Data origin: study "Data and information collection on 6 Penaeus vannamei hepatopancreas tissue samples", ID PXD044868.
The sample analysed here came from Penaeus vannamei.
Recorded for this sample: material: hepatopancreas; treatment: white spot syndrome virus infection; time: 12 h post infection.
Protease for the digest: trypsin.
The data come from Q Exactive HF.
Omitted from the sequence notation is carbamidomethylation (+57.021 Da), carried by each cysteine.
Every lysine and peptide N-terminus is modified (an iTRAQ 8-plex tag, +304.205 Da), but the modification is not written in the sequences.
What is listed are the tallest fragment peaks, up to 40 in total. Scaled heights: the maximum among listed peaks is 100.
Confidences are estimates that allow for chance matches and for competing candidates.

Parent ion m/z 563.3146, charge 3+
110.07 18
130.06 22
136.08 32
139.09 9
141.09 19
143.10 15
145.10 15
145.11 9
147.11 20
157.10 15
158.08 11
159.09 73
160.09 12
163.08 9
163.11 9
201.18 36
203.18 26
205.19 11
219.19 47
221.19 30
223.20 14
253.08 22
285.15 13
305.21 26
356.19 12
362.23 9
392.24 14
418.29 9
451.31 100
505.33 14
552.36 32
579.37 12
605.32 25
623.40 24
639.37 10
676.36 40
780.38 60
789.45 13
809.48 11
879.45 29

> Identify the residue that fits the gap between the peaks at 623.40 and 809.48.
The step is 186.08; tryptophan (W) has residue mass 186.08 and matches it.

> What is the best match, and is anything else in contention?
SLCDVWATK
Assignment confidence: 99%

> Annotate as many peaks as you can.
451.31 [y1]; 159.09 [immonium W]; 780.38 [b4]; 552.36 [y2]; 879.45 [b5]; 623.40 [y3]; 505.33 [b2]; 392.24 [b1]; 809.48 [y4]

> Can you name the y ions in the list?
y1, y2, y3 and y4.

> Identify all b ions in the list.
b1, b2, b4 and b5.

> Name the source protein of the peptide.
C type lectin containing domain protein (C7M84_007350, A0A423TCJ2), residues 57 to 65.

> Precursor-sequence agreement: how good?
The m/z calculates to 563.3148, so the error is -0.3 ppm.